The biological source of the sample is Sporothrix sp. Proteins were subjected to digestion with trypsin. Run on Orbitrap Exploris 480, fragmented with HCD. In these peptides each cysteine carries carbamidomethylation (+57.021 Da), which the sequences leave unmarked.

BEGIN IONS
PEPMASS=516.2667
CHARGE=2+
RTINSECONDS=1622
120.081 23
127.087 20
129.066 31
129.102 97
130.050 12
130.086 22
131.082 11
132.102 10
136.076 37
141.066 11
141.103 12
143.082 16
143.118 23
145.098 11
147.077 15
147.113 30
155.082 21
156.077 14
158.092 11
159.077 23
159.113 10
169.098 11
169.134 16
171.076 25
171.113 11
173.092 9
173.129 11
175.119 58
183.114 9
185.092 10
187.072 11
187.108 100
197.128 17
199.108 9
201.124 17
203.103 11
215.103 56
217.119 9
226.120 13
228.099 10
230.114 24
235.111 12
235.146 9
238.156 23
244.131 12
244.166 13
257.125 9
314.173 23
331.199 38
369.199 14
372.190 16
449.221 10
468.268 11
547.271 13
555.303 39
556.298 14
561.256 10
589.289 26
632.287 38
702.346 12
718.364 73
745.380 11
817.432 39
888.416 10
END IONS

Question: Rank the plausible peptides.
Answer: DVVYSVGHR
Conf.: firm

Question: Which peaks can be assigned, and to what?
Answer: 187.11 a2 | 718.36 y6 | 175.12 y1 | 215.10 b2 | 817.43 y7 | 555.30 y5 | 136.08 Y immonium | 314.17 b3 | 369.20 y3 | 226.12 internal SVG-18 | 244.13 internal SVG | 702.35 b7-18 | 468.27 y4 | 158.09 y1-17

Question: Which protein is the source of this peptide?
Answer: non-specific serine/threonine protein kinase (rio2, A0ABP0AY04, Sporothrix eucalyptigena), residues 93 to 101; the same sequence is also encoded elsewhere (other genes: 1).

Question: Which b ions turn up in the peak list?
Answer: b2 and b3.

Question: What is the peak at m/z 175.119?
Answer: The peak at m/z 175.119 belongs to y1, i.e. the last residue (R), charge 1+.